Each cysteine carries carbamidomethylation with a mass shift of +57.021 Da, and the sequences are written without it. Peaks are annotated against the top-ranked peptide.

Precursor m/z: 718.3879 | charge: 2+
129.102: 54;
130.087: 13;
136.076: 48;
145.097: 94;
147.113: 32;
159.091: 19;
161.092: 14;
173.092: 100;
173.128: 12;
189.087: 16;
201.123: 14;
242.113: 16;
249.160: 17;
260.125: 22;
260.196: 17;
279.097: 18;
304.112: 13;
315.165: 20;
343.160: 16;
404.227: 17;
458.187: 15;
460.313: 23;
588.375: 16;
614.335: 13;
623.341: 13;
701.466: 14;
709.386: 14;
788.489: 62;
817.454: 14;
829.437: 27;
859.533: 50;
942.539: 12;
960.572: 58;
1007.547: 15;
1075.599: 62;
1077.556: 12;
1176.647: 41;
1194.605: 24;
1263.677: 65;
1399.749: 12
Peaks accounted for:
173.09  b2
145.10  a2
1263.68  y12
1075.60  y10
788.49  y7
960.57  y9
129.10  y1-H2O
859.53  y8
1176.65  y11
147.11  y1
460.31  y4
260.13  b3
260.20  y2
242.11  b3-H2O
189.09  ST internal
588.38  y5
343.16  b4-H2O
458.19  b5-H2O
201.12  SL internal
161.09  ST-CO internal
709.39  precursor-H2O^2
623.34  y12-H2O^2
130.09  y1-NH3
304.11  STD internal
173.13  SL-CO internal
Proposed peptide: TASTDTASLQSLLK, confident, 99%
Modified residues: none | Molecular formula: C60H106N16O24 | Monoisotopic mass: 1434.7566 Da | Matched intensity: 75% | Bonds covered: 10 of 13 | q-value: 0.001 | Order not fixed by the main ion series: T1-A2, S8-L9, S11-L12

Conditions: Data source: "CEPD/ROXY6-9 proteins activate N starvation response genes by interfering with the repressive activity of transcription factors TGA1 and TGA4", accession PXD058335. Biological source: Arabidopsis thaliana. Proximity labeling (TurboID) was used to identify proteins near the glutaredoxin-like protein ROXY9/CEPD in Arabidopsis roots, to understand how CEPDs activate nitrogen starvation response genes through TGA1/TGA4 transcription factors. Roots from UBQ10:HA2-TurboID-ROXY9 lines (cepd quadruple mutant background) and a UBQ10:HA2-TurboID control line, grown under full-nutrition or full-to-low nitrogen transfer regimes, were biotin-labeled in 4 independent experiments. Experimental condition: strain: Col-0; material: root; treatment: biotin 150 µM, 1 h; extract: streptavidin pull-down of biotinylated proteins. The proteins underwent trypsin digestion. Instrument of acquisition: Q Exactive HF. Multiply charged fragments may be listed at their singly charged m/z, since the data were charge-deconvoluted.